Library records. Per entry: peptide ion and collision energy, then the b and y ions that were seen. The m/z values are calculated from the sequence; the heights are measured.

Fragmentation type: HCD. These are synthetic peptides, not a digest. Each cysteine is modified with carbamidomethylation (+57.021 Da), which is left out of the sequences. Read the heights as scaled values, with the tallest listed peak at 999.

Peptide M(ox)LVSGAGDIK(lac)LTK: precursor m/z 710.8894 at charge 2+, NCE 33
* 147.113=46 <y1>
* 248.160=76 <y2>
* 261.127=604 <b2>
* 360.195=608 <b3>
* 361.245=86 <y3>
* 447.227=25 <b4>
* 459.269=5 <y8²⁺>
* 504.249=9 <b5>
* 561.361=217 <y4>
* 575.286=6 <b6>
* 674.445=162 <y5>
* 789.472=33 <y6>
* 846.493=198 <y7>
* 860.418=7 <b9>
* 917.530=90 <y8>
* 974.552=311 <y9>
* 1061.584=999 <y10>
* 1160.652=442 <y11>
* 1273.736=34 <y12>

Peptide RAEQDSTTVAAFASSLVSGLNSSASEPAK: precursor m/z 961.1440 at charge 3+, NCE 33
* 147.113=335 <y1>
* 218.150=97 <y2>
* 315.203=631 <y3>
* 485.247=120 <b4>
* 530.257=973 <b10²⁺>
* 530.767=304 <y11²⁺>
* 531.277=107 <y5>
* 565.775=999 <b11²⁺>
* 639.310=408 <b12²⁺>
* 674.828=260 <b13²⁺>
* 889.401=150 <b8>
* 890.421=403 <y9>
* 988.469=400 <b9>
* 1053.527=171 <b21²⁺>
* 1059.506=199 <b10>
* 1060.527=606 <y11>
* 1130.544=906 <b11>
* 1147.559=680 <y12>
* 1246.627=465 <y13>
* 1348.649=201 <b13>
* 1446.743=199 <y15>
* 1533.776=125 <y16>

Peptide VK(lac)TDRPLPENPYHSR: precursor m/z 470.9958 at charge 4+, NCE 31
* 175.119=183 <y1>
* 200.109=161 <y3²⁺>
* 201.123=80 <b3²⁺>
* 257.145=11 <b6³⁺>
* 262.151=261 <y2>
* 281.640=43 <y4²⁺>
* 300.192=305 <b2>
* 330.167=770 <y5²⁺>
* 333.826=18 <y8³⁺>
* 336.687=151 <b5²⁺>
* 385.214=66 <b6²⁺>
* 387.188=164 <y6²⁺>
* 399.210=999 <y3>
* 401.239=57 <b3>
* 403.872=5 <y10³⁺>
* 408.219=12 <b10³⁺>
* 440.570=10 <b11³⁺>
* 441.756=238 <b7²⁺>
* 451.709=4 <y7²⁺>
* 455.906=15 <y11³⁺>
* 490.282=24 <b8²⁺>
* 494.924=12 <b12³⁺>
* 500.236=230 <y8²⁺>
* 527.930=238 <y13³⁺>
* 554.803=221 <b9²⁺>
* 556.778=13 <y9²⁺>
* 562.273=356 <y4>
* 569.621=16 <b14³⁺>
* 594.636=180 <y14³⁺>
* 605.304=33 <y10²⁺>
* 611.825=175 <b10²⁺>
* 659.326=729 <y5>
* 672.367=51 <b5>
* 683.355=50 <y11²⁺>
* 740.868=34 <y12²⁺>
* 741.883=12 <b12²⁺>
* 773.369=201 <y6>
* 791.392=93 <y13²⁺>
* 810.412=88 <b13²⁺>
* 882.504=178 <b7>
* 902.411=65 <y7>
* 999.464=70 <y8>
* 1108.600=56 <b9>
* 1222.643=25 <b10>

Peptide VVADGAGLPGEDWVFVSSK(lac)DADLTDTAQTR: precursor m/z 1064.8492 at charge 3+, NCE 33
* 159.092=999 <imm W>
* 175.119=641 <y1>
* 199.144=112 <b2>
* 270.181=175 <b3>
* 276.167=182 <y2>
* 404.225=128 <y3>
* 475.262=186 <y4>
* 513.267=108 <b6>
* 546.270=182 <y10²⁺>
* 570.288=118 <b7>
* 576.310=698 <y5>
* 683.372=373 <b8>
* 691.337=379 <y6>
* 792.385=612 <y7>
* 905.469=564 <y8>
* 1020.496=565 <y9>
* 1091.533=441 <y10>
* 1206.560=606 <y11>
* 1267.595=187 <b13>
* 1366.664=105 <b14>
* 1406.676=257 <y12>
* 1493.708=368 <y13>
* 1580.740=469 <y14>
* 1826.877=139 <y16>

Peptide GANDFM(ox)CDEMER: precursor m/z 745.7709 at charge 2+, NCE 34
* 129.066=378 <b2>
* 175.119=999 <y1>
* 243.109=186 <b3>
* 304.162=326 <y2>
* 358.136=348 <b4>
* 435.202=543 <y3>
* 505.204=65 <b5>
* 564.245=718 <y4>
* 652.240=29 <b6>
* 679.272=651 <y5>
* 1316.423=25 <b11>

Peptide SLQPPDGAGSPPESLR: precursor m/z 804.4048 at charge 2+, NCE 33
* 175.119=99 <y1>
* 201.123=62 <b2>
* 288.203=6 <y2>
* 329.182=25 <b3>
* 375.235=26 <y3>
* 426.235=8 <b4>
* 504.278=14 <y4>
* 591.791=90 <y12²⁺>
* 601.330=15 <y5>
* 640.318=999 <y13²⁺>
* 695.336=57 <b7>
* 698.383=169 <y6>
* 785.415=31 <y7>
* 842.437=91 <y8>
* 913.474=29 <y9>
* 970.495=111 <y10>
* 1085.522=60 <y11>
* 1182.575=172 <y12>
* 1233.575=13 <b13>
* 1279.628=285 <y13>
* 1407.686=13 <y14>

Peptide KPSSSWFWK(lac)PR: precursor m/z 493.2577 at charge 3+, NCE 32
* 136.589=30 <y2²⁺>
* 157.097=275 <b3²⁺>
* 175.119=843 <y1>
* 200.613=13 <b4²⁺>
* 226.155=131 <b2>
* 272.172=504 <y2>
* 313.187=88 <b3>
* 329.687=90 <y4²⁺>
* 403.221=36 <y5²⁺>
* 472.288=431 <y3>
* 487.251=74 <b5>
* 503.743=55 <b8²⁺>
* 626.809=14 <y9²⁺>
* 652.327=108 <b10²⁺>
* 658.367=999 <y4>
* 673.330=344 <b6>
* 675.336=5 <y10²⁺>
* 805.436=116 <y5>
* 820.399=99 <b7>
* 991.515=16 <y6>
* 1006.478=57 <b8>

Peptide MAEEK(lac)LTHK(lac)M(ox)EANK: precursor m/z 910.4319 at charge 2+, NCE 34
* 147.113=805 <y1>
* 203.085=991 <b2>
* 261.156=999 <y2>
* 332.127=736 <b3>
* 332.193=484 <y3>
* 461.170=237 <b4>
* 461.235=406 <y4>
* 608.271=373 <y5>
* 661.286=245 <b5>
* 680.350=267 <y10²⁺>
* 774.370=327 <b6>
* 808.387=375 <y6>
* 809.393=393 <y12²⁺>
* 945.446=341 <y7>
* 1046.494=716 <y8>
* 1159.578=486 <y9>
* 1212.593=554 <b9>

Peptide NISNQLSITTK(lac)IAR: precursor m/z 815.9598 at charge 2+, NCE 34
* 175.119=438 <y1>
* 228.134=297 <b2>
* 557.268=105 <b5>
* 660.404=132 <y5>
* 761.452=380 <y6>
* 874.536=229 <y7>
* 961.568=999 <y8>
* 1074.652=509 <y9>
* 1202.710=249 <y10>
* 1316.753=164 <y11>
* 1403.785=471 <y12>

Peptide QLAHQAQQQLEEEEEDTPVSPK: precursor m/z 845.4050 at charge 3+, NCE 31
* 147.113=643 <y1>
* 242.150=321 <b2>
* 244.166=999 <y2>
* 313.187=141 <b3>
* 331.198=534 <y3>
* 372.200=136 <y7²⁺>
* 389.204=22 <b7²⁺>
* 436.722=96 <y8²⁺>
* 450.246=141 <b4>
* 453.233=637 <b8²⁺>
* 517.262=245 <b9²⁺>
* 527.319=757 <y5>
* 573.804=97 <b10²⁺>
* 578.305=173 <b5>
* 628.366=466 <y6>
* 638.326=77 <b11²⁺>
* 649.342=129 <b6>
* 702.847=35 <b12²⁺>
* 743.393=235 <y7>
* 767.368=57 <b13²⁺>
* 777.400=629 <b7>
* 815.378=141 <y14²⁺>
* 872.436=261 <y8>
* 896.411=159 <b15²⁺>
* 905.459=475 <b8>
* 943.437=58 <y16²⁺>
* 1001.479=245 <y9>
* 1004.448=64 <b17²⁺>
* 1033.517=367 <b9>
* 1102.509=79 <b19²⁺>
* 1130.521=287 <y10>
* 1146.601=183 <b10>
* 1194.551=19 <b21²⁺>
* 1203.575=114 <y21²⁺>
* 1275.644=174 <b11>
* 1388.606=210 <y12>
* 1501.690=194 <y13>
* 1533.729=27 <b13>